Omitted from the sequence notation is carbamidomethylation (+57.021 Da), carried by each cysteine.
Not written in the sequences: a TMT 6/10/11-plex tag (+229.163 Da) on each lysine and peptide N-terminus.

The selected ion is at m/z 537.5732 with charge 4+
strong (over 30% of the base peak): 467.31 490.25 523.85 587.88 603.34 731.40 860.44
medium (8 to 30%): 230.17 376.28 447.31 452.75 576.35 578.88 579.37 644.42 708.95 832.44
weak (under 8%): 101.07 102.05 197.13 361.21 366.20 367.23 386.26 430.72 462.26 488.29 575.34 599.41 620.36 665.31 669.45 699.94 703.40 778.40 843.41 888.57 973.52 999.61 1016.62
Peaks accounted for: 101.07 (immonium Q) | 102.05 (immonium E) | 230.17 (intact tag) | 361.21 (b1) | 376.28 (y1) | 447.31 (y2) | 462.26 (a2) | 467.31 (y4^2) | 490.25 (b2) | 523.85 (y5^2) | 575.34 (a3) | 576.35 (y3) | 578.88 (y6-H2O^2) | 579.37 (y6-NH3^2) | 587.88 (y6^2) | 599.41 (int(QLK)) | 603.34 (b3) | 644.42 (y7^2) | 699.94 (y8-H2O^2) | 703.40 (a4) | 708.95 (y8^2) | 731.40 (b4) | 832.44 (a5) | 843.41 (b5-NH3) | 860.44 (b5) | 973.52 (b6)
Peptide call: MEIQEIQLKEAK, 50%; else MELQEIQLKEAK, 50%
The I/L forms fit the peaks equally well.

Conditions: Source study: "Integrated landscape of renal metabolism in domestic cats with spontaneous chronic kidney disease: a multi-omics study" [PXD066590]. Organism(s): Felis catus. Sample conditions: material: kidney medulla. Cleaved with trypsin. Data were collected on Orbitrap Fusion Lumos.